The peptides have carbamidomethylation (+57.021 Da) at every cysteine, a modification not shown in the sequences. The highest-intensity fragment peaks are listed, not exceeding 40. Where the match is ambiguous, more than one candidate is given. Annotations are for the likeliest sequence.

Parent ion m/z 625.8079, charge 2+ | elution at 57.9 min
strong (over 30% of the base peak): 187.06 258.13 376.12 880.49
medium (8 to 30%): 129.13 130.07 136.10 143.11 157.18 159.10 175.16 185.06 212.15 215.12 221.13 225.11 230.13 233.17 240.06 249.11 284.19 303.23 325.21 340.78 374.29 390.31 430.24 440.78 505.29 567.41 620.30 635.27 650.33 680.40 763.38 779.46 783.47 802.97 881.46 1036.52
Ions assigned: 303.23: y3, 374.29: y4, 505.29: y5, 620.30: y6, 783.47: y7, 880.49: y8, 440.78: y8^2, 187.06: b2, 258.13: b3, 129.13: y1-H2O, 240.06: b3-H2O, 159.10: a2, 230.13: a3, 136.10: imm. Y, 881.46: y8 isotope
Peptide: ADALPYDMAGVK
Estimated confidence: 99%
Modified residues: none | Share of listed intensity explained: 54% | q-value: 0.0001 | Residues whose order the peaks leave open: A1-D2, G10-K12

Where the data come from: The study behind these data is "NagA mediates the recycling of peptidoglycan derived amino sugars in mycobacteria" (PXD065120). Organism(s): Mycolicibacterium smegmatis. Proteolytic enzyme: trypsin. Acquisition instrument: Orbitrap Fusion. Fragment m/z values are accurate only to about 0.5.